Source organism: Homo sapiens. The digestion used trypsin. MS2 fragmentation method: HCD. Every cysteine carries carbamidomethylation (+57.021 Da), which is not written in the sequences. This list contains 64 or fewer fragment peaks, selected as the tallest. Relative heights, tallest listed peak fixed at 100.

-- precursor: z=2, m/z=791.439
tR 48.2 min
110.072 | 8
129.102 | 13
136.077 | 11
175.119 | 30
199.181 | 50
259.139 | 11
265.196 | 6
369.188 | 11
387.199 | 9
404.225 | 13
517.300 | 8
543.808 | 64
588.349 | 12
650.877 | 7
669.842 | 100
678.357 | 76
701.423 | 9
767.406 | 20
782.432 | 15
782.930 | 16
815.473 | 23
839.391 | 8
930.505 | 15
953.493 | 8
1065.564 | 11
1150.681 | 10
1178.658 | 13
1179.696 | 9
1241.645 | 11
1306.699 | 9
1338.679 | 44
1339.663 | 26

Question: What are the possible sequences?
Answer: LLPGDRDNLAIQTR
Probability: 0.99

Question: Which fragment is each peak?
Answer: 175.119 is y1, 199.181 is a2, 259.139 is y2-NH3, 387.199 is y3-NH3, 404.225 is y3, 517.300 is y4, 543.808 is y9++, 588.349 is y5, 669.842 is y12-NH3++, 678.357 is y12++, 701.423 is y6, 767.406 is b7, 782.432 is precursor-H2O++, 782.930 is precursor-NH3++, 815.473 is y7, 930.505 is y8, 1065.564 is b10, 1178.658 is b11, 1241.645 is y11-NH3, 1306.699 is b12, 1338.679 is y12-NH3

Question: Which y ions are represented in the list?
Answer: y1, y3, y4, y5, y6, y7, y8, y9 and y12.